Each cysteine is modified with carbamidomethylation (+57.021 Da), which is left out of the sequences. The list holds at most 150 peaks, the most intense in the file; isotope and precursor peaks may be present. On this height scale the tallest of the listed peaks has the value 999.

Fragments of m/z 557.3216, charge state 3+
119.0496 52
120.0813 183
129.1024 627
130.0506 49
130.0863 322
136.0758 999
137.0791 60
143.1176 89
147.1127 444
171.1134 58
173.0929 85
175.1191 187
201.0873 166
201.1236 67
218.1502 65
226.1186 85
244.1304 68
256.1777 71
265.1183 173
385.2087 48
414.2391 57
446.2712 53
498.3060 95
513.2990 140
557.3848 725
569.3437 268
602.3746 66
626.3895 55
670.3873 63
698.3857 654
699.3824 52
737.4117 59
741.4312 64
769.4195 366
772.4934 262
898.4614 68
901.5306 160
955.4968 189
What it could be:
  VRLEAEAEGLDKVIK (prob. 99%)
Elemental formula: C73H128N20O24; Calculated mass: 1668.9410 Da; Bonds covered: 8 of 14; Neutral mass: 1668.943 Da; Residues whose order the peaks leave open: V1-R2, L3-E4, L10-I14
Annotated peaks: 129.1024 [y1-18], 130.0863 [y1-17], 143.1176 [GL-28 internal], 147.1127 [y1], 171.1134 [GL internal], 173.0929 [EA-28 internal], 201.0873 [EA internal], 244.1304 [DK internal], 256.1777 [b2], 385.2087 [b7(2+)], 498.3060 [b4], 569.3437 [b5], 670.3873 [a6], 698.3857 [b6], 741.4312 [a7], 769.4195 [b7], 772.4934 [y7], 898.4614 [b8], 901.5306 [y8], 955.4968 [b9]

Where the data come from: Derived from Microbacterium sp. Conditions of this sample: strain: HG3. The proteins had been digested by trypsin. Data were collected on Q Exactive HF.